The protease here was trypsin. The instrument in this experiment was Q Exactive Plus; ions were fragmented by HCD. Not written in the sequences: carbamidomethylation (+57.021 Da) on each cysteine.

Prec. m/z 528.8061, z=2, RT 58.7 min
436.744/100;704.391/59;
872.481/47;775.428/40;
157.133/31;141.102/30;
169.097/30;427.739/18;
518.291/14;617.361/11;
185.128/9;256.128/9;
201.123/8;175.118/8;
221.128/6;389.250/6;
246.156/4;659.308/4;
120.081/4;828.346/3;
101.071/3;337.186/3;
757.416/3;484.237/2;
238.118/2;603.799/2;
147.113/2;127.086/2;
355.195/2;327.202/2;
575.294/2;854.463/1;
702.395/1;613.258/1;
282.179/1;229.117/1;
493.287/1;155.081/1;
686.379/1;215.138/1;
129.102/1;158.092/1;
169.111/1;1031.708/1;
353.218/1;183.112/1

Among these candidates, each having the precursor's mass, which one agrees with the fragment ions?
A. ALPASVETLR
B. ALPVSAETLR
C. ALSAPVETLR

A, sequence ALPASVETLR. Per candidate, the matched b and y ions number 12 for A, 9 for B and 8 for C.

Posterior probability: 99%
Peak assignments:
141.102,int PA-CO
157.133,a2
158.092,y1-NH3
169.097,int PA
175.118,y1
185.128,b2
201.123,int VE-CO
215.138,int TL
229.117,int VE
238.118,int PAS-H2O
256.128,int PAS
282.179,b3
353.218,b4
355.195,int PASV
389.250,y3
427.739,y8-H2O^2+
436.744,y8^2+
484.237,int PASVE
493.287,y9^2+
518.291,y4
617.361,y5
686.379,y6-H2O
704.391,y6
757.416,y7-H2O
775.428,y7
854.463,y8-H2O
872.481,y8